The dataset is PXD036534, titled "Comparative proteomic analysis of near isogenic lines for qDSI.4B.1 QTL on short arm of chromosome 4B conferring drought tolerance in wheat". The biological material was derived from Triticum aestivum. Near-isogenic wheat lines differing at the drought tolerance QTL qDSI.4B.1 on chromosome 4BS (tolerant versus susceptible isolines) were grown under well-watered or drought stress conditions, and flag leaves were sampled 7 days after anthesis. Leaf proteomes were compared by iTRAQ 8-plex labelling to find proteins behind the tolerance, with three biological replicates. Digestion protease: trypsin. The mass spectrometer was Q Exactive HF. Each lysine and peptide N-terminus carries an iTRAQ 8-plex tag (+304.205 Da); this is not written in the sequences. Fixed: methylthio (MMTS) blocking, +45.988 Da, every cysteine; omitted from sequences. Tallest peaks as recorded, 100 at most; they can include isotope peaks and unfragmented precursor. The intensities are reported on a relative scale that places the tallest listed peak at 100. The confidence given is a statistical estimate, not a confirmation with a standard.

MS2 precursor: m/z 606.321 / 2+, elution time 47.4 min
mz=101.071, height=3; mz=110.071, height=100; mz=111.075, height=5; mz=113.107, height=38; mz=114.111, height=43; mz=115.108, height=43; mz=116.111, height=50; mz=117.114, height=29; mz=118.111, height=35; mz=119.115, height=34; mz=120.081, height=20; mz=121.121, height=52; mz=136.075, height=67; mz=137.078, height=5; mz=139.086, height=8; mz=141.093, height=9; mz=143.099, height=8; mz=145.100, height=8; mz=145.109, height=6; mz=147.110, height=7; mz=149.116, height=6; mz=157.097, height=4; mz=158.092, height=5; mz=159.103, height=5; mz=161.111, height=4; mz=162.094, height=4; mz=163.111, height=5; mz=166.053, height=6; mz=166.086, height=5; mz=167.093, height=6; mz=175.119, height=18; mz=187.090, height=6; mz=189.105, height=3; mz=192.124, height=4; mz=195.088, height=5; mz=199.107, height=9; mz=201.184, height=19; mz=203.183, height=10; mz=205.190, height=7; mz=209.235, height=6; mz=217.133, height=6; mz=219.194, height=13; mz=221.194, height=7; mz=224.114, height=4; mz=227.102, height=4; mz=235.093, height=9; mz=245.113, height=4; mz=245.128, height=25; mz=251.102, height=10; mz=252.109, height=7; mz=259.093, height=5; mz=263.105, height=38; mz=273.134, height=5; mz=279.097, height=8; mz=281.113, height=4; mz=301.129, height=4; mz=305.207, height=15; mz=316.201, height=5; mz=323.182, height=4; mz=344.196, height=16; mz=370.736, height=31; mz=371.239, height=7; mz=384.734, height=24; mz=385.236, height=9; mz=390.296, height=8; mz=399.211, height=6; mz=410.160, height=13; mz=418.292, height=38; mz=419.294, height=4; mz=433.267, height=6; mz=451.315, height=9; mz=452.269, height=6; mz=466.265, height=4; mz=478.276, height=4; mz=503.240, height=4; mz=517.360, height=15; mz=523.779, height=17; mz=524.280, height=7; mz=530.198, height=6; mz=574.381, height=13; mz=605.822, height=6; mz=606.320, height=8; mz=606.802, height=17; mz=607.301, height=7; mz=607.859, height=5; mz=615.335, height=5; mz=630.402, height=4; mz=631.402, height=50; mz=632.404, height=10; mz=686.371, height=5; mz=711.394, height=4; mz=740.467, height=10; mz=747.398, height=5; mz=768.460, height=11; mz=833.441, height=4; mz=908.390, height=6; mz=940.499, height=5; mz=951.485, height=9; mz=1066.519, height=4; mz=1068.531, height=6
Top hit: LVGGHYDF
Match confidence: near certain
Not ruled out: -
Chemical formula: C50[13C]7H82N13[15N]O15
Calculated mass: 1210.6289 Da
Matched intensity: 60%
Bond coverage: 7 of 7
Observed mass: 1210.627 Da
Assignments: 110.071 = imm(H); 111.075 = imm(H) 13C; 113.107 = reporter ion; 114.111 = reporter ion; 115.108 = reporter ion; 116.111 = reporter ion; 117.114 = reporter ion; 118.111 = reporter ion; 119.115 = reporter ion; 121.121 = reporter ion; 136.075 = imm(Y); 137.078 = imm(Y) 13C; 157.097 = internal VG; 166.086 = y1+; 167.093 = internal GH-CO; 195.088 = internal GH; 251.102 = internal YD-CO; 252.109 = internal GGH; 273.134 = internal HY-CO; 279.097 = internal YD; 281.113 = y2+; 301.129 = internal HY; 384.734 = b5++; 385.236 = b5++ 13C; 390.296 = a1+; 418.292 = b1+; 419.294 = b1+ 13C; 466.265 = b6++; 517.360 = b2+; 523.779 = b7++; 524.280 = b7++ 13C; 574.381 = b3+; 606.320 = precursor++; 631.402 = b4+; 632.404 = b4+ 13C; 740.467 = a5+; 768.460 = b5+